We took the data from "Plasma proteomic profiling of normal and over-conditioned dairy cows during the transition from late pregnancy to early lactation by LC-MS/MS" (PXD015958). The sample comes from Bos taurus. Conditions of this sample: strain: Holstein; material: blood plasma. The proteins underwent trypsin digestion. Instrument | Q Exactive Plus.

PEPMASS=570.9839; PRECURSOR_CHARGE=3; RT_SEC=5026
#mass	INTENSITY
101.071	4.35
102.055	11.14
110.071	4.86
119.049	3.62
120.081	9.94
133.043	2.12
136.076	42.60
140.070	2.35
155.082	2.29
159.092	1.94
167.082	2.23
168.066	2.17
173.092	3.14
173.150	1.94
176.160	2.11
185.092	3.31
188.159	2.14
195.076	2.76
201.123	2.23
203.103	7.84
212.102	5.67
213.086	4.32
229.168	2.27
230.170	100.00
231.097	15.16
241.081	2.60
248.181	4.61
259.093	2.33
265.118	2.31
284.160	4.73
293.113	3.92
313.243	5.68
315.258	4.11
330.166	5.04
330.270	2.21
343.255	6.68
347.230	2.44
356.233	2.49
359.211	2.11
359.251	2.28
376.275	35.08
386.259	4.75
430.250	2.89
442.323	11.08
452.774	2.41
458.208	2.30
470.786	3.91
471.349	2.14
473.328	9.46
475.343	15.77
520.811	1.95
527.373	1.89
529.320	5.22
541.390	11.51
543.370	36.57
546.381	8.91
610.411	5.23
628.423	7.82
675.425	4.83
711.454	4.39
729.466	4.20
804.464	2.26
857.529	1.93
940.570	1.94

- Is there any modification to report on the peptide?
  Yes. Modification list: a TMT 6/10/11-plex tag on K13.

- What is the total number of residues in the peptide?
  Residues: 13.

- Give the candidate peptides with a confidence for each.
  TEVLTSLYEEAVK(+229.16)
Reliability: 99%

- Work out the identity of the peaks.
  102.055: immonium E; 136.076: immonium Y; 203.103: a2; 213.086: b2-H2O; 230.170: whole tag; 231.097: b2; 330.166: b3; 359.251: y1-NH3; 376.275: y1; 475.343: y2; 546.381: y3; 675.425: y4; 804.464: y5

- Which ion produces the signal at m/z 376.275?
  For m/z 376.275, the assignment is y1: the last residue (K), charge 1+.

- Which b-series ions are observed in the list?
  b2 and b3.

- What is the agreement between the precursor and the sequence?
  The m/z calculates to 570.9836, so the error is +0.5 ppm.